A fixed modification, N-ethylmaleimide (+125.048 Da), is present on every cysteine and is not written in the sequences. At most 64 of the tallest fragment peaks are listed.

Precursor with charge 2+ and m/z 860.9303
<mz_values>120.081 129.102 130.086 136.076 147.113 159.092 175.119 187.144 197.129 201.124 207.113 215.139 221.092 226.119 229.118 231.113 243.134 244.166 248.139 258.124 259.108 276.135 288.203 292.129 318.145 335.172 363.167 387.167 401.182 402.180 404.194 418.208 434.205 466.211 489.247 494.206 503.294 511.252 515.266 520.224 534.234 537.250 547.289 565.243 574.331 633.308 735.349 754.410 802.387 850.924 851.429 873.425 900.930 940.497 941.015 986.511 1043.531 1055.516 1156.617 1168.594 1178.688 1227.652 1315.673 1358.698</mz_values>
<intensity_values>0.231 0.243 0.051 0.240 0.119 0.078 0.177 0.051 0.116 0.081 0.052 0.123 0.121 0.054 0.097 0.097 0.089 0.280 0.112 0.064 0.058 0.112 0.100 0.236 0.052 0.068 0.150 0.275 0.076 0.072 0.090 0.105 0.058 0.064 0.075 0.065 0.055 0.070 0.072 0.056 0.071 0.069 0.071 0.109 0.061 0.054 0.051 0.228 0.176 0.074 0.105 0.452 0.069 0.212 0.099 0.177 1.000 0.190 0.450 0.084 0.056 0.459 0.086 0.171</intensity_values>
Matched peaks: y(1) = 175.119 | y(2) = 288.203 | y(5) = 503.294 | y(6) = 574.331 | y(7) = 802.387 | y(8) = 873.425 | y(9) = 986.511 | y(10) = 1043.531 | y(11) = 1156.617 | y(12) = 1227.652 | y(13) = 1358.698 | b(2) = 221.092 | b(3) = 292.129 | b(4) = 363.167 | b(5) = 494.206 | b(6) = 565.243 | b(8) = 735.349 | a(4) = 335.172 | a(5) = 466.211 | a(6) = 537.250 | immonium Y = 136.076
Sequences that fit:
1. YGAAMALGIACAGTGLR	99%
Modifications: only the fixed ones | Bond coverage: 13 of 16 | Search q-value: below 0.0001 | Species: Drosophila melanogaster

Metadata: In terms of species, the sample is from Drosophila melanogaster. Conditions of this sample: strain: S2R+; material: cells; genotype: control knockdown (lacZ dsRNA). Peptides were generated by digestion with trypsin. Spectra were acquired by HCD fragmentation; the instrument was Q Exactive Plus.